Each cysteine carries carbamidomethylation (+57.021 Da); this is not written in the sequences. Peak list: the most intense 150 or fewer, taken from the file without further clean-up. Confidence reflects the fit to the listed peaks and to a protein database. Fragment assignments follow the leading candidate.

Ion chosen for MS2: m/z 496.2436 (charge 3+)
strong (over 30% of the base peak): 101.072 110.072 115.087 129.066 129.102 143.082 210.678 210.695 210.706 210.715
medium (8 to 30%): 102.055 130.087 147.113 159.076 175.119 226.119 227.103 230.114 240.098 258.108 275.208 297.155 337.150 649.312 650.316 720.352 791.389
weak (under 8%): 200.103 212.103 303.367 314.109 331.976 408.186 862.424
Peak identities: y1-H2O = 129.102; a2 = 115.087; b2 = 143.082; Imm-Q = 101.072; y7 = 720.352; y2 = 275.208; y1 = 147.113; Imm-E = 102.055; int PQA = 297.155; y1-NH3 = 130.087; y6 = 649.312; int AAS = 230.114; y6 M+1 = 650.316; y8 = 791.389; y9 = 862.424; int AAS-H2O = 212.103
First choice: AAQEPQAAASGDDKK (almost certain)
PTMs: none | Calculated mass: 1485.7059 Da | Mass error: +2.0 ppm | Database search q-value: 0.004 | Measured neutral mass: 1485.709 Da | Order not fixed by the main ion series: Q3-Q6, S10-D13

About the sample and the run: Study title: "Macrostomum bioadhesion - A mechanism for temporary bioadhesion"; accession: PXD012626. Species sampled: Macrostomum lignano. Sample details: strain: DV1; material: tail tissue; extract: deglycosylated. Digestion of the proteins employed trypsin. Tandem mass spectra were obtained on Q Exactive by means of HCD fragmentation.